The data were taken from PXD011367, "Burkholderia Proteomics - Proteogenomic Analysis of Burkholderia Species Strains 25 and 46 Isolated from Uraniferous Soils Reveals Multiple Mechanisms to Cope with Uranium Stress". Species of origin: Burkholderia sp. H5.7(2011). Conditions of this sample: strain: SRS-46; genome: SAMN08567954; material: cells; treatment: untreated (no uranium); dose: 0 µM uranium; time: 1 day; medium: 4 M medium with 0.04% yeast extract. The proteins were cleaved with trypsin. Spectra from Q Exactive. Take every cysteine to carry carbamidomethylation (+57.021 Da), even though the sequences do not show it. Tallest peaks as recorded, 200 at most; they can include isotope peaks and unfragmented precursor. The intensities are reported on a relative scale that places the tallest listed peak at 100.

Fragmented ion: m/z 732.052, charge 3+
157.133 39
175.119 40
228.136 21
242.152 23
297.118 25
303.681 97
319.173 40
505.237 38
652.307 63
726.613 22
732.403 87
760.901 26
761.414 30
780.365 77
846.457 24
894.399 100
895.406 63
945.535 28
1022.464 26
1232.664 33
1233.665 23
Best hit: ALFKLESGVNLQNGAFADSGR
How sure: strong
Calculated mass: 2193.1178 Da; Share of listed intensity explained: 60%; Bond coverage: 8 of 20; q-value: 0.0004; Precursor neutral mass: 2193.134 Da
Annotation: 894.399 y9, 780.365 y8, 652.307 y6, 895.406 y9 13C, 175.119 y1, 319.173 y3, 157.133 a2, 505.237 y5, 945.535 b9, 1022.464 y10, 242.152 LQ internal, 228.136 NL internal